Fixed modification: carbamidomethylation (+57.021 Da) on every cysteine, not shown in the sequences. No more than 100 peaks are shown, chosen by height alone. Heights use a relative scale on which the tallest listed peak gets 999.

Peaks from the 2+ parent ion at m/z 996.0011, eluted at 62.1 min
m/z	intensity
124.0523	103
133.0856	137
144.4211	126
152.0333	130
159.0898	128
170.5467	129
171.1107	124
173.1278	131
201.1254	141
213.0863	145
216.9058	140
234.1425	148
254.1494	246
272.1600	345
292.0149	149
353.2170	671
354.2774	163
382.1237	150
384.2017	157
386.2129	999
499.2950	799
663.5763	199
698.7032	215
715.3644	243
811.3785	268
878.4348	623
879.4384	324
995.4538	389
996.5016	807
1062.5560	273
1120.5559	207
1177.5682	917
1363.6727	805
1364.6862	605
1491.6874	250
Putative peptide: GLTVQQWDALYTDLPNR isolated at M+1
Assignment confidence: good
PTMs: none; Molecular formula: C89H136N24O28; Calculated mass: 1988.9956 Da; Backbone bonds with an ion: 10 of 16; Protein's organism: Homo sapiens; Precursor neutral mass: 1989.988 Da (M+1 peak)
Explained peaks: 386.2129 is y3; 1177.5682 is y10; 1363.6727 is y11; 499.2950 is b5; 353.2170 is b4-H2O; 878.4348 is y7; 1364.6862 is y11+i; 272.1600 is b3; 879.4384 is y7+i; 1062.5560 is y9; 1491.6874 is b13; 254.1494 is b3-H2O; 715.3644 is y6; 159.0898 is immonium W; 171.1107 is b2

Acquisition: The sample is from Homo sapiens. Digestion enzyme: trypsin. Tandem mass spectra were obtained by HCD.